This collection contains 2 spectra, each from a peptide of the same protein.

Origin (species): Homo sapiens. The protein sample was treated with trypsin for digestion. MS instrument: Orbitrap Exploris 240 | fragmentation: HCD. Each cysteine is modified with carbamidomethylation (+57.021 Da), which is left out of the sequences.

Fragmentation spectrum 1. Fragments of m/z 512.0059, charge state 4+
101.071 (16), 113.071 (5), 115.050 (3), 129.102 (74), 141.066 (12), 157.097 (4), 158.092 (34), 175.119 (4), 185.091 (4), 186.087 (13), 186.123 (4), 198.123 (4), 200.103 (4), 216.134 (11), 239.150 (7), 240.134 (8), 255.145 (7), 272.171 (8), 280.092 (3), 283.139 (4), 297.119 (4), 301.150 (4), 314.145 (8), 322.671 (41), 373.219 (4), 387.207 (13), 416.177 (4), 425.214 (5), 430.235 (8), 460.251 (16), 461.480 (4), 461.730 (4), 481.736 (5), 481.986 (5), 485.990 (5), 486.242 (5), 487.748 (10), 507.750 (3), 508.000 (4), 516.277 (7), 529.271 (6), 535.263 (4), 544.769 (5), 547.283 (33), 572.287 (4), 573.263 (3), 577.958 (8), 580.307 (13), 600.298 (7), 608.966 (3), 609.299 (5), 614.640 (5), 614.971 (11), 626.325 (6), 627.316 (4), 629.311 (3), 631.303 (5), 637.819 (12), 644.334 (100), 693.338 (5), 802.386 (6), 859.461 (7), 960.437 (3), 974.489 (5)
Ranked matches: {"NAQKSNQN(deam)GKDSKPSSTPR": "98%"}
Fragment ions:
| m/z | ion |
|---|---|
| 101.071 | Imm-Q |
| 157.097 | internal PS-CO |
| 158.092 | a2 |
| 175.119 | y1 |
| 185.091 | internal PS |
| 186.087 | b2 |
| 186.123 | internal GK |
| 198.123 | internal KS-H2O |
| 200.103 | internal AQ |
| 216.134 | internal KS |
| 255.145 | y2-NH3 |
| 272.171 | y2 |
| 297.119 | b3-NH3 |
| 301.150 | internal N(deam)GK |
| 314.145 | b3 |
| 322.671 | y6 2+ |
| 373.219 | y3 |
| 387.207 | y11 3+ |
| 416.177 | internal N(deam)GKD |
| 425.214 | b4-NH3 |
| 430.235 | y8 2+ |
| 460.251 | y4 |
| 487.748 | y9 2+ |
| 507.750 | p-NH3 4+ |
| 508.000 | p-NH3 4+ M+1 |
| 529.271 | b5 |
| 535.263 | y15 3+ |
| 547.283 | y5 |
| 577.958 | y16 3+ |
| 580.307 | y11 2+ |
| 626.325 | y6-H2O |
| 629.311 | y12-NH3 2+ |
| 637.819 | y12 2+ |
| 644.334 | y6 |
| 693.338 | y13-NH3 2+ |
| 802.386 | y15 2+ |
| 859.461 | y8 |
| 974.489 | y9 |

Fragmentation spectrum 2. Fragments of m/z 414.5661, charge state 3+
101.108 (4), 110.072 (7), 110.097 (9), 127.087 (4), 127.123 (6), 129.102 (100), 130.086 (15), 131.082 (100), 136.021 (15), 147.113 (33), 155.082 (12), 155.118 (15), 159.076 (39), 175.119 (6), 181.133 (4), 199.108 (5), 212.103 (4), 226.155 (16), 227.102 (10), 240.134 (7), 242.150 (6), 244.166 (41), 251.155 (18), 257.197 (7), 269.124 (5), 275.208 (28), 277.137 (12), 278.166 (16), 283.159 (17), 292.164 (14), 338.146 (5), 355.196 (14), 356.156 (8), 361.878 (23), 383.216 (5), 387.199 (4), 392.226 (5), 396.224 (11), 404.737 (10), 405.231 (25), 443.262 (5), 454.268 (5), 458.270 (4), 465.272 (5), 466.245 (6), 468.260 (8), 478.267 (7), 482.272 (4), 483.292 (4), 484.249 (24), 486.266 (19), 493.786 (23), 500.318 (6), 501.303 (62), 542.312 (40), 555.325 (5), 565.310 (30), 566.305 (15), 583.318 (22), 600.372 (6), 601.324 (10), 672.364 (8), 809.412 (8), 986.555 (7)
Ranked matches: {"SAPGGGSKVPQ(deam)KK": "98%"}
Fragment ions:
| m/z | ion |
|---|---|
| 101.108 | Imm-K |
| 129.102 | y1-H2O |
| 130.086 | y1-NH3 |
| 131.082 | a2 |
| 147.113 | y1 |
| 159.076 | b2 |
| 212.103 | internal PGG |
| 251.155 | y4 2+ |
| 257.197 | y2-H2O |
| 269.124 | internal PGGG |
| 275.208 | y2 |
| 355.196 | internal PQ(deam)K |
| 356.156 | internal PGGGS |
| 361.878 | y11 3+ |
| 454.268 | internal KVPQ(deam) |
| 465.272 | y9 2+ |
| 483.292 | y4-H2O |
| 484.249 | b11 2+ |
| 493.786 | y10 2+ |
| 501.303 | y4 |
| 542.312 | y11 2+ |
| 600.372 | y5 |
| 986.555 | y10 |

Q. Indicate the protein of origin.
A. Nucleophosmin (NPM1, P06748).

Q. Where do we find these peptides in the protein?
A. SAPGGGSKVPQKK (143-155), NAQKSNQNGKDSKPSSTPR (203-221).

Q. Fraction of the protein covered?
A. They cover 11% of the protein, 32 of its 294 residues.